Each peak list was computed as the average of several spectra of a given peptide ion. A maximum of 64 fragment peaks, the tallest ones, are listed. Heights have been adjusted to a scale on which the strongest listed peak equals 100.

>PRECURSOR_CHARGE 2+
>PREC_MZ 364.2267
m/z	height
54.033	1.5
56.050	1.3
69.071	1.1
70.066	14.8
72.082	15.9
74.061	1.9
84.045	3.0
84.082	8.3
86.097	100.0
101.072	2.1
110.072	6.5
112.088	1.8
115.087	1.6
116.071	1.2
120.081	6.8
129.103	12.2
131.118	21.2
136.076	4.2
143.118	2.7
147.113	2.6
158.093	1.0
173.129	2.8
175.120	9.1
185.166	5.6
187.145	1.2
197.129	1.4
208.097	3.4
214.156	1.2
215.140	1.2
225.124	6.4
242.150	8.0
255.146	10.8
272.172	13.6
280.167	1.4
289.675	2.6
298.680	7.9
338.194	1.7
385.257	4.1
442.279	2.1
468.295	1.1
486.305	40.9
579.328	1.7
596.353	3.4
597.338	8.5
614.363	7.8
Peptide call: IAGTIPR
Posterior probability: 0.99
Elemental formula: C32H58N10O9
Calculated mass: 726.4388 Da
Intensity explained: 67%
Cleavages seen: 5 of 6
Peak labels:
175.120: y1
272.172: y2
385.257: y3
486.305: y4
614.363: y6
242.150: b3
158.093: y1-NH3
255.146: y2-NH3
468.295: y4-H2O
596.353: y6-H2O
597.338: y6-NH3
298.680: y6-H2O 2+
214.156: a3
187.145: TI-CO internal
197.129: TI-H2O internal
215.140: TI internal
70.066: imm. P
74.061: imm. T
86.097: imm. L/I
112.088: imm. R-NH3

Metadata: Sample: Escherichia coli. Spectra were acquired by HCD fragmentation.